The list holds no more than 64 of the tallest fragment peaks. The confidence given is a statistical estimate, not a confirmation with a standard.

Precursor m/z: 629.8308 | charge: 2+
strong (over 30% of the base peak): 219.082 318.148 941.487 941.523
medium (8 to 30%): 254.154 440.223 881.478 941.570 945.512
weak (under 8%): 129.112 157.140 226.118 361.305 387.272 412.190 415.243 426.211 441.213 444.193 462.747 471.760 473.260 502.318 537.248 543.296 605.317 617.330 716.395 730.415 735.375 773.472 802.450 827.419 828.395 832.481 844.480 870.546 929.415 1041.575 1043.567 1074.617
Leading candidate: M[Oxidation]AVPQVDDIVR
Reliability: 0.99
Alternative assignments: none
Chemical formula: C53H91N15O18S
Precursor error: +6.6 ppm
Cleavages seen: 7 of 10
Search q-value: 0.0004
Order not shown by the fragments: M1-A2, I9-R11
Fragment matches:
ion	m/z
y3+	387.272
y4+	502.318
y5+	617.330
y6+	716.395
y7+	844.480
y8+	941.523
b2+	219.082
b3+	318.148
y7-NH3+	827.419
y8-NH3++	462.747
b3-CH4SO+	254.154
internal-PQVD	440.223
immonium R	129.112

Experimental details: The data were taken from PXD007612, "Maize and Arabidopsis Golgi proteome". Species listed for the study: Arabidopsis thaliana and Zea mays. The peptides come from proteins digested with trypsin. Spectrometer: TripleTOF 5600.